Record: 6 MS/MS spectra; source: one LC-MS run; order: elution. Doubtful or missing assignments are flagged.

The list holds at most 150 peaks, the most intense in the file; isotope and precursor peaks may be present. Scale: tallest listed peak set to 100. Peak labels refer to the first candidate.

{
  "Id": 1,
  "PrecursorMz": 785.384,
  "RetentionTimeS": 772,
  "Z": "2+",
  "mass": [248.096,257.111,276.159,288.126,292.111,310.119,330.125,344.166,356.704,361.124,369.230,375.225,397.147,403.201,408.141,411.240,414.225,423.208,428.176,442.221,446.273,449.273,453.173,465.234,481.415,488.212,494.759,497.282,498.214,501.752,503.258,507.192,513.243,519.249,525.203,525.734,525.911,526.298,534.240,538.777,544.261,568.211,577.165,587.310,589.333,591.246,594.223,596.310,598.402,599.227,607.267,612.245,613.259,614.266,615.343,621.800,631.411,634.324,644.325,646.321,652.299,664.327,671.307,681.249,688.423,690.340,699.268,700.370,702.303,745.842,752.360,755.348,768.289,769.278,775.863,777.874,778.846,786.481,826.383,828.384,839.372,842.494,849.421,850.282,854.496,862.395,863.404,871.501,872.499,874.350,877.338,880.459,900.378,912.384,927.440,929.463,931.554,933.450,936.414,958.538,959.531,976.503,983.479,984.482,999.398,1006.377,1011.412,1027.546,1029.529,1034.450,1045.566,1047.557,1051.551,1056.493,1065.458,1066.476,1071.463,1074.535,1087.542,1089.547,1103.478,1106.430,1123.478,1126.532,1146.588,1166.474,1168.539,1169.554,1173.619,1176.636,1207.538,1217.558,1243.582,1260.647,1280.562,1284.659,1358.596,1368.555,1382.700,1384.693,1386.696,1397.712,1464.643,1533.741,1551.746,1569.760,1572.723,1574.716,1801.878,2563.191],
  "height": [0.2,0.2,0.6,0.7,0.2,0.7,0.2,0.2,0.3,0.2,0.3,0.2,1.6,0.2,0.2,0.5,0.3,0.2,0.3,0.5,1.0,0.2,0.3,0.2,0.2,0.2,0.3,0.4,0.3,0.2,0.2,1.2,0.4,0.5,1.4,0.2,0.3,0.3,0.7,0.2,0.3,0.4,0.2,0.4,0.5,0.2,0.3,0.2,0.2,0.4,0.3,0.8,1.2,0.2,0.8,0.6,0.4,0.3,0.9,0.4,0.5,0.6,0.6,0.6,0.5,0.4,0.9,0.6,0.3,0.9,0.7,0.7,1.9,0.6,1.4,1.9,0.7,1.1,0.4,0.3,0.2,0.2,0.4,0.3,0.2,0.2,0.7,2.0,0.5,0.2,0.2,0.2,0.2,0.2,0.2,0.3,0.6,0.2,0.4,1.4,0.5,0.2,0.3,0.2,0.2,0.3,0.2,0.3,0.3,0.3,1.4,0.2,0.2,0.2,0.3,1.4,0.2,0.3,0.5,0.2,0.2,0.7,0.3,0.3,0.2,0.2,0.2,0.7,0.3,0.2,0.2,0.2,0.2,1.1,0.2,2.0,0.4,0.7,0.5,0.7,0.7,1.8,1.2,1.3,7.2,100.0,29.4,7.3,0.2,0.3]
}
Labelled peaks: 446.273 is y4, 871.501 is y9, 958.538 is y10, 1045.566 is y11, 1173.619 is y12, 587.310 is y12(2+), 1260.647 is y13, 1397.712 is y14, 310.119 is b3, 397.147 is b4, 525.203 is b5, 612.245 is b6, 699.268 is b7, 1011.412 is b11, 1027.546 is y11-H2O, 507.192 is b5-H2O, 594.223 is b6-H2O, 768.289 is b8-H2O, 769.278 is b8-NH3, 1207.538 is b13-H2O, 1569.760 is parent, 872.499 is y9 13C
Proposed peptide: (fo)-GSHSQSSSPGALTLGR (unlikely, 35%)
Measured neutral mass: 1568.753 Da

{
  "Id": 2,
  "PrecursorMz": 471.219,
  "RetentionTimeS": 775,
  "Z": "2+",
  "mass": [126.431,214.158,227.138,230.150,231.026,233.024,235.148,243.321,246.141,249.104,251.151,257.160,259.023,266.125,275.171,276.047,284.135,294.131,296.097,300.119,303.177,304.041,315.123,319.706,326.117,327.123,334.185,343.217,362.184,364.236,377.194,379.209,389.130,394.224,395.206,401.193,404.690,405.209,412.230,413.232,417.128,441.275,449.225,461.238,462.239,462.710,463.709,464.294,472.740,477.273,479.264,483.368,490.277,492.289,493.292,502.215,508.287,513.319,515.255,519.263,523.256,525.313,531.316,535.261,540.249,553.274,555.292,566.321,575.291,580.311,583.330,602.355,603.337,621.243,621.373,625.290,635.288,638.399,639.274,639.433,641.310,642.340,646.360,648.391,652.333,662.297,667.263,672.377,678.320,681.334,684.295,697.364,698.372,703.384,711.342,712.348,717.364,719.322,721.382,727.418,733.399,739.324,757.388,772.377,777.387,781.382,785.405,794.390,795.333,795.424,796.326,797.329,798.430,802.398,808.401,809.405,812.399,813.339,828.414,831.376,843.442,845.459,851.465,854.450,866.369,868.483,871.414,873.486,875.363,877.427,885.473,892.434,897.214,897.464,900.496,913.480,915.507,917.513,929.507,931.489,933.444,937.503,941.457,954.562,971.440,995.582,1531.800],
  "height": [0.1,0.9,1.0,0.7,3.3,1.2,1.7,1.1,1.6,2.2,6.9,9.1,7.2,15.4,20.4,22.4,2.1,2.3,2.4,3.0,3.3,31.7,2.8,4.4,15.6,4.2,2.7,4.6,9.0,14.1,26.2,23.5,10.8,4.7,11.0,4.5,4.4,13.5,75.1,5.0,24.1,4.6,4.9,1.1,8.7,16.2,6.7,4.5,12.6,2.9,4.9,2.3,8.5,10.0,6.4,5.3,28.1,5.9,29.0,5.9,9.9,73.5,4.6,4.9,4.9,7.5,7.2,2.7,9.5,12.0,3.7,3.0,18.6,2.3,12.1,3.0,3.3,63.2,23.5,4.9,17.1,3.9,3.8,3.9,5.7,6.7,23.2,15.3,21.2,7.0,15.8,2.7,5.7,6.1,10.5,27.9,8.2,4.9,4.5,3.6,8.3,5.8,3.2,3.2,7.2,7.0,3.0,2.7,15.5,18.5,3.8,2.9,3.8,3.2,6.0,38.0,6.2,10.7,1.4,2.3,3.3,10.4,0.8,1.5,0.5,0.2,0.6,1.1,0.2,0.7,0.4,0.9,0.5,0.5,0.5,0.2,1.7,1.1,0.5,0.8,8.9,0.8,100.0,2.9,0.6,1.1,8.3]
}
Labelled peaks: 275.171 is y2, 412.230 is y3, 525.313 is y4, 638.399 is y5, 319.706 is y5(2+), 798.430 is y6, 304.041 is b2, 417.128 is b3, 667.263 is b5, 795.333 is b6, 257.160 is y2-H2O, 395.206 is y3-NH3, 508.287 is y4-NH3, 621.373 is y5-NH3, 276.047 is a2, 389.130 is a3, 639.274 is a5, 462.710 is parent-NH3(2+), 364.236 is internal-LLH, 379.209 is internal-LHQ, 492.289 is internal-LLHQ, 413.232 is y3 13C, 493.292 is internal-LLHQ 13C
Proposed peptide: C(pyrocam)C(cam)LLHQK (probable, 90%)
Backbone bonds with an ion: 6 of 6; From protein: Rab3 GTPase-activating protein catalytic subunit (Rab3gap1, Q80UJ7); Protein's organism: Mus musculus; Measured neutral mass: 940.423 Da

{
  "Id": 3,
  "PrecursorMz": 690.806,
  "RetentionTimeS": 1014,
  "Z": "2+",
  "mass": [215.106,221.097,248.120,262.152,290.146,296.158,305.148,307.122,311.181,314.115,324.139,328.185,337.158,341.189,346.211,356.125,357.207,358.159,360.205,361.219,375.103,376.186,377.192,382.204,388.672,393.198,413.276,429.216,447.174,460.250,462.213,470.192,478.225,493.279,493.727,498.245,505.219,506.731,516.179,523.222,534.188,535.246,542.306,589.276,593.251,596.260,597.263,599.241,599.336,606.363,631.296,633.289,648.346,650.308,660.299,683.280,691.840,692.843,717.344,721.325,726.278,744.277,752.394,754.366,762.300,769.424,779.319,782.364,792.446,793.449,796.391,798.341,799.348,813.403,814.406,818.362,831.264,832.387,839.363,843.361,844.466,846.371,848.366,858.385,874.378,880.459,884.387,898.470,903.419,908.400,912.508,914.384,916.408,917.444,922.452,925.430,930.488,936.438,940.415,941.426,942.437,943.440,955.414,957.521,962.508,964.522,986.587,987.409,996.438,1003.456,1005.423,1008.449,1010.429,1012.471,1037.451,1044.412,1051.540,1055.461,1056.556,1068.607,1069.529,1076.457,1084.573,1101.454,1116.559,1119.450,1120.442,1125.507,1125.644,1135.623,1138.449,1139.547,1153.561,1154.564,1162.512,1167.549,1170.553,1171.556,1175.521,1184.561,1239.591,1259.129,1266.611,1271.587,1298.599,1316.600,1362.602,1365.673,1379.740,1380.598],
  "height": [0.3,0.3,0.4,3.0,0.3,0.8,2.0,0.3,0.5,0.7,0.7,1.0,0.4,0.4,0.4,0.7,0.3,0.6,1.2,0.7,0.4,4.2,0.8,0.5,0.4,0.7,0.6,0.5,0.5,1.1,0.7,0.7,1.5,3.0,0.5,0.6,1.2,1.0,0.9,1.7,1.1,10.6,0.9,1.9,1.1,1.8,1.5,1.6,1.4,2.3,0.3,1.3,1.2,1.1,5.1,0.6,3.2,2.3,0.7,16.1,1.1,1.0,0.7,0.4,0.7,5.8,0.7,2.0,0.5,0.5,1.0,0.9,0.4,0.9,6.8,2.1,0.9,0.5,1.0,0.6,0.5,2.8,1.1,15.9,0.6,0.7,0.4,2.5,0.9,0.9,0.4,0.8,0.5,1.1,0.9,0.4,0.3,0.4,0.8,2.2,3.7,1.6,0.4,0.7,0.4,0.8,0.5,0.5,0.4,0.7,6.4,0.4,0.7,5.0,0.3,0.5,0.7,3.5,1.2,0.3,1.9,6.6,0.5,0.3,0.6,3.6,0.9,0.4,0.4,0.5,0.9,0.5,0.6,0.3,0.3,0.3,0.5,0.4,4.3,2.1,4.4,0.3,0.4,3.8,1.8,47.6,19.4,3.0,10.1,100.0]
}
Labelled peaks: 262.152 is y2, 478.225 is y4, 535.246 is y5, 721.325 is y6, 858.385 is y7, 1005.423 is y8, 1076.457 is y9, 305.148 is b2, 376.186 is b3, 523.222 is b4, 1119.450 is b9, 941.426 is y8-CH4SO, 987.409 is y8-H2O, 1175.521 is y10-CH4SO, 782.364 is b6-CH4SO, 1055.461 is b9-CH4SO, 1101.454 is b9-H2O, 1380.598 is parent, 377.192 is b3 13C
Proposed peptide: (fo)-IYAM(ox)HWGTDSR (likely, 80%)
Measured neutral mass: 1379.597 Da

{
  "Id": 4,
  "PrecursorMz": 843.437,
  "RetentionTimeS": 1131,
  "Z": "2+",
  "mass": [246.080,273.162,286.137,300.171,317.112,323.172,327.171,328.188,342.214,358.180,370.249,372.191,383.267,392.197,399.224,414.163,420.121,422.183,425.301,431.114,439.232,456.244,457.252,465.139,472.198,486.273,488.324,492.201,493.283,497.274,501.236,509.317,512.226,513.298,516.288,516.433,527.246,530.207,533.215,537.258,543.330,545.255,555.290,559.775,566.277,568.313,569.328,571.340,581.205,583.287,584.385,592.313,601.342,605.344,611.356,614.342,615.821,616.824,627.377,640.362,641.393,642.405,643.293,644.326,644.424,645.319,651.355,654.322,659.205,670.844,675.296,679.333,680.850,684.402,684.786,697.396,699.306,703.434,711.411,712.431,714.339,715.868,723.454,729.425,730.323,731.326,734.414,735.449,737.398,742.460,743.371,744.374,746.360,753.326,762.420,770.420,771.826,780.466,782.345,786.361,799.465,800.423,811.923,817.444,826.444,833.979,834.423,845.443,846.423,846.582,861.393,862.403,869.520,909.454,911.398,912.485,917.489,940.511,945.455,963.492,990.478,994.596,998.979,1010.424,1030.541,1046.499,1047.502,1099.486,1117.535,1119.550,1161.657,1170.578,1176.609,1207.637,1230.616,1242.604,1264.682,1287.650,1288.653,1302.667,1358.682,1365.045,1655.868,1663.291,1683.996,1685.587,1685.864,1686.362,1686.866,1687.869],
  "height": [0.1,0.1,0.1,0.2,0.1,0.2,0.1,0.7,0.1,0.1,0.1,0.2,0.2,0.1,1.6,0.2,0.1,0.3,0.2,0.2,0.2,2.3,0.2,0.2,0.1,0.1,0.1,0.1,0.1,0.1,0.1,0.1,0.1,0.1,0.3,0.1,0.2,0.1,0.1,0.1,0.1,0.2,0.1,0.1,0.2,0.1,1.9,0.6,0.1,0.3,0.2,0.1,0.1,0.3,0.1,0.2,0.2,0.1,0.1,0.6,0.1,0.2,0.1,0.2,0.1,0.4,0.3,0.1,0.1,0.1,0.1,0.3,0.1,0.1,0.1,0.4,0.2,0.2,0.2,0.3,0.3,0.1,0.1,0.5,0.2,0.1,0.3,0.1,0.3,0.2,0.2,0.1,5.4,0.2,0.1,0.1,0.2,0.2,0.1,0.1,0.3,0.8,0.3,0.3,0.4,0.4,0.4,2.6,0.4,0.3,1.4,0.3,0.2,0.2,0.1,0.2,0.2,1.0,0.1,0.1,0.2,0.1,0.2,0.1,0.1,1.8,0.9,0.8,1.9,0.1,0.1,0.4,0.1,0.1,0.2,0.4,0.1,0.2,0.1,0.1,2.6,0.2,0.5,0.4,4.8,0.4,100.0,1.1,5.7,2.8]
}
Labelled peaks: 422.183 is y3, 746.360 is y6, 861.393 is y7, 1046.499 is y9, 1117.535 is y10, 1230.616 is y11, 615.821 is y11(2+), 1287.650 is y12, 644.326 is y12(2+), 1358.682 is y13, 328.188 is b3, 399.224 is b4, 456.244 is b5, 569.328 is b6, 640.362 is b7, 940.511 is b10, 1264.682 is b13, 533.215 is y4-NH3, 670.844 is y13-H2O(2+), 834.423 is parent-H2O(2+), 1685.864 is parent, 862.403 is y7 13C, 1047.502 is y9 13C, 1288.653 is y12 13C, 1686.866 is parent 13C, 1687.869 is parent 13C2
Proposed peptide: (fo)-VTVAGLAGKDPVQC(cam)SR (unlikely, 35%)
Measured neutral mass: 1684.859 Da

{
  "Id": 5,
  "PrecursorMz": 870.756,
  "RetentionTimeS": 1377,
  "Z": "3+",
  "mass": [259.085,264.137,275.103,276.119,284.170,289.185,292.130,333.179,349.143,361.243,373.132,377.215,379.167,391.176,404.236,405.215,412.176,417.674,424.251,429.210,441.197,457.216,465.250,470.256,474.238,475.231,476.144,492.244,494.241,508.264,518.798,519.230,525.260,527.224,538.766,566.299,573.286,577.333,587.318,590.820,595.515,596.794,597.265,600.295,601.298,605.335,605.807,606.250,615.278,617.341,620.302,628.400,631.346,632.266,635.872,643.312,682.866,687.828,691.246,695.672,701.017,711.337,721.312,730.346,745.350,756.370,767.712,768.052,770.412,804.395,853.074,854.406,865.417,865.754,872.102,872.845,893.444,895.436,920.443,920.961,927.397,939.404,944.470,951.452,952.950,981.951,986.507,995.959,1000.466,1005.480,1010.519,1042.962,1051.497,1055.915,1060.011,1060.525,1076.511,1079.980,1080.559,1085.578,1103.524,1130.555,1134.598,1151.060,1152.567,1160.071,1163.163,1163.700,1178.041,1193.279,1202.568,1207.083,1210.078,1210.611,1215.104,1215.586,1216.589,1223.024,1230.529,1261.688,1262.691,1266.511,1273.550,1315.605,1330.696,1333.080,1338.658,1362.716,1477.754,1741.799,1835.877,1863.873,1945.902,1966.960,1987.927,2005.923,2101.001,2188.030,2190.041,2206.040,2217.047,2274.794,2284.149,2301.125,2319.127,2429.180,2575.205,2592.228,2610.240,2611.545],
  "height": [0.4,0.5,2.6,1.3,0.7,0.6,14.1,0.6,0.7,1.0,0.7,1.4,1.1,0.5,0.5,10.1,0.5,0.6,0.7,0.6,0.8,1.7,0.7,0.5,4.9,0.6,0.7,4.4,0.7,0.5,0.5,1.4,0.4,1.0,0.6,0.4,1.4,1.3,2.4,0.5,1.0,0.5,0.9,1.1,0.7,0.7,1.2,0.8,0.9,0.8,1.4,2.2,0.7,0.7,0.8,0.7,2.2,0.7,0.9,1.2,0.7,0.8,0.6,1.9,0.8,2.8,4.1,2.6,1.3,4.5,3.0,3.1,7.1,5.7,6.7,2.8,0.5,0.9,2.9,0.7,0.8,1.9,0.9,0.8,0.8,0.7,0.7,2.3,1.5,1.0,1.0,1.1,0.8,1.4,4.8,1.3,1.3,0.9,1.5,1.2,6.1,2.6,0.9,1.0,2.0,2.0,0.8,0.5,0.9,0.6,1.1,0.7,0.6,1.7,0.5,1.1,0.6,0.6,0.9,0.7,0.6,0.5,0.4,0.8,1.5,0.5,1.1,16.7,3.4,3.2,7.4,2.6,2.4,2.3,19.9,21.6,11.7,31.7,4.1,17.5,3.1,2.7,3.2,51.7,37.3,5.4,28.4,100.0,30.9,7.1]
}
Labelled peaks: none
Proposed peptide: unknown
Measured neutral mass: 2609.246 Da

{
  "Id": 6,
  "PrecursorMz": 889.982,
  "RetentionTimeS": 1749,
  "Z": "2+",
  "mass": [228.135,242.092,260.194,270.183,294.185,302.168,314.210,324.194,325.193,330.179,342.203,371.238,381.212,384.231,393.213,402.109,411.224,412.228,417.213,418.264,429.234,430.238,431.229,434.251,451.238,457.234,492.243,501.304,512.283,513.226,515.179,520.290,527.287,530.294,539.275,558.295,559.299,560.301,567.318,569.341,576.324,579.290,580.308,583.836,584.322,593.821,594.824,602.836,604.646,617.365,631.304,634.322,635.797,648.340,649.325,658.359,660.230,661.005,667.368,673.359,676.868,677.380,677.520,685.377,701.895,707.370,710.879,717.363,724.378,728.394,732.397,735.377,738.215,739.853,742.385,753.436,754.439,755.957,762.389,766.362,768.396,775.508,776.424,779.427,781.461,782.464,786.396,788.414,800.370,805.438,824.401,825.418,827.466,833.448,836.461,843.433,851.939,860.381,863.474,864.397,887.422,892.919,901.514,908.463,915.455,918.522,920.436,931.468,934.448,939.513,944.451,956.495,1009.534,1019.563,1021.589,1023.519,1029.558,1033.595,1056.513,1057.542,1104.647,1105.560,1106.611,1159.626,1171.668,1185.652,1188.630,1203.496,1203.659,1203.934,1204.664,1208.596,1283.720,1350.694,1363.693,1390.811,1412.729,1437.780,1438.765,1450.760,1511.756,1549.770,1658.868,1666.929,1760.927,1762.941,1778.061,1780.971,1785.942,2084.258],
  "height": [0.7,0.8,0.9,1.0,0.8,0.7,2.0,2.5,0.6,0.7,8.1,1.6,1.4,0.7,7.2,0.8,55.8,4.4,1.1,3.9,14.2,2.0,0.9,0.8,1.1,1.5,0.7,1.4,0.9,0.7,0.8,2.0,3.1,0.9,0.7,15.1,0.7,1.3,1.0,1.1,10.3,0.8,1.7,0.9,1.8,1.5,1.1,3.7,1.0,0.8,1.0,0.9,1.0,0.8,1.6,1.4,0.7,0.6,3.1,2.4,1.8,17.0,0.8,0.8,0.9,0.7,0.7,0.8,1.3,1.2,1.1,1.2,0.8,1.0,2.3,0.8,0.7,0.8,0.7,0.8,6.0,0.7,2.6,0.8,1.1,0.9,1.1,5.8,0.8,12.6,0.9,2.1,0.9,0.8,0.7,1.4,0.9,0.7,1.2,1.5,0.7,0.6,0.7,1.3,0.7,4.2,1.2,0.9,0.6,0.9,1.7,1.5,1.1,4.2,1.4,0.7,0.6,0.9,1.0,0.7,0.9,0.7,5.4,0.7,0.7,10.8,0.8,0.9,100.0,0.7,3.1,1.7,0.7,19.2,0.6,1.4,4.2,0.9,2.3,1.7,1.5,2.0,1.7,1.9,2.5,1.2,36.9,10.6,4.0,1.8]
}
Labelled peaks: 260.194 is y2, 418.264 is y4, 576.324 is y6, 677.380 is y7, 805.438 is y8, 918.522 is y9, 1019.563 is y10, 1106.611 is y11, 1203.659 is y12, 1437.780 is y14, 342.203 is b3, 429.234 is b4, 673.359 is b6, 501.304 is y5-H2O, 788.414 is y8-NH3, 1185.652 is y12-H2O, 593.821 is y12-NH3(2+), 710.879 is y14-NH3(2+), 324.194 is b3-H2O, 411.224 is b4-H2O, 558.295 is b5-H2O, 742.385 is b7-H2O, 843.433 is b8-H2O, 956.495 is b9-H2O, 314.210 is a3, 302.168 is internal-TLS, 412.228 is b4-H2O 13C, 430.238 is b4 13C, 559.299 is b5-H2O 13C, 1204.664 is y12 13C
Proposed peptide: (fo)-VTLSFPSTLQTGTGTLK (probable, 90%)
Backbone bonds with an ion: 11 of 16; From protein: Puromycin-sensitive aminopeptidase (Npepps, Q11011); Protein's organism: Mus musculus; Measured neutral mass: 1777.949 Da

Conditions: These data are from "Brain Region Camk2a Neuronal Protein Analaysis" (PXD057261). The sample was taken from Mus musculus. Brain tissue sonicated in urea/SDS lysis buffer, lipid and nucleic acid removal, pre-clearing, enrichment of azide-labelled proteins on DBCO agarose beads, digestion, desalting; nanoElute C18 25 cm, 32 min gradient, timsTOF Pro DDA-PASEF. Experimental condition: extract: BONCAT-labelled protein enrichment (DBCO beads). The proteins underwent trypsin digestion. These spectra were measured on timsTOF Pro.